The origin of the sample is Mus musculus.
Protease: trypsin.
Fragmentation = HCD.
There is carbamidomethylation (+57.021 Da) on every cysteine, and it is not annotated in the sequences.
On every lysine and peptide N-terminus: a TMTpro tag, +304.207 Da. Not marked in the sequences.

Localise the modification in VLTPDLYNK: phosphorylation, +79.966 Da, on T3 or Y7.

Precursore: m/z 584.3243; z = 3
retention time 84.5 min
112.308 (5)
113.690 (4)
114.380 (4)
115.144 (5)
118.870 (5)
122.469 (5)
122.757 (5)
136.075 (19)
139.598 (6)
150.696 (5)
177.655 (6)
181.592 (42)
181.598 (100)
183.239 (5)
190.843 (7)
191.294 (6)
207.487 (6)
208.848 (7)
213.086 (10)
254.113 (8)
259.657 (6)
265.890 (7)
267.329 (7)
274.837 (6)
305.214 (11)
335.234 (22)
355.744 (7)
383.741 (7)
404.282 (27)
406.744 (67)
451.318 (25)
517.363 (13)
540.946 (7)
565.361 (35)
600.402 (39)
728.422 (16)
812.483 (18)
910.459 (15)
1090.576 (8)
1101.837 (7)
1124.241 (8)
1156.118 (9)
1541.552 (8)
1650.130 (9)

The modification is placed on T3, which gives VLT[Phospho]PDLYNK. T3, not Y7, is consistent with y3 at 728.422 and b5 at 910.459.

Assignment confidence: confident
Annotation: b3-H3PO4 at 600.402, y2 at 565.361, b1 at 404.282, y1 at 451.318, imm. Y at 136.075, b5-H3PO4 at 812.483, y3 at 728.422, b5 at 910.459, b2 at 517.363, whole tag at 305.214